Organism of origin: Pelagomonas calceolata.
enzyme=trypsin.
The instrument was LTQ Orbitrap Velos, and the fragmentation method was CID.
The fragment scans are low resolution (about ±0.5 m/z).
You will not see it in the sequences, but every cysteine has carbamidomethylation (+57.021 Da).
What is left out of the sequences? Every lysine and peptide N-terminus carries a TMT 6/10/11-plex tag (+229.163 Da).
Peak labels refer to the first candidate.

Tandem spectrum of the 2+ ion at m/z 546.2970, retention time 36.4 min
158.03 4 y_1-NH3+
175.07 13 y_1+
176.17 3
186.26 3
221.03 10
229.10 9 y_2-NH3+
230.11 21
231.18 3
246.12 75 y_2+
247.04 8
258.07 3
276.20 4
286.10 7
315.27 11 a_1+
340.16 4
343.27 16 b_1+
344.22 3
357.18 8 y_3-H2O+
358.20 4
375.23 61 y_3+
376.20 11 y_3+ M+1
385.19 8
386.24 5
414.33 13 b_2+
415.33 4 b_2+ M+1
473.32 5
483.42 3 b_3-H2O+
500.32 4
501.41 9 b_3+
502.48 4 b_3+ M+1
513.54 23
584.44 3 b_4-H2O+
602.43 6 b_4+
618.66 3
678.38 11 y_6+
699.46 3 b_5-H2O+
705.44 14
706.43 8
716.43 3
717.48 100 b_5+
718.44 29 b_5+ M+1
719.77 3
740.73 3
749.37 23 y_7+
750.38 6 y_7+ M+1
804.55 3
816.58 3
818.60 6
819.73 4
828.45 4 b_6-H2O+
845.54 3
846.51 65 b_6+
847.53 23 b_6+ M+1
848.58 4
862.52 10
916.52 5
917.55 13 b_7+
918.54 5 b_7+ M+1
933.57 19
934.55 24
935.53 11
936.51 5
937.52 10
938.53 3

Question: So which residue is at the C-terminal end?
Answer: Arginine (R)

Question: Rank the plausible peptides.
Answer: LASTDEAR - 0.99

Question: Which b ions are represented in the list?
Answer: b1, b2, b3, b4, b5, b6 and b7.

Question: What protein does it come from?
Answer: Rieske domain-containing protein (PECAL_2P02240, A0A8J2WYU7), residues 820 to 827.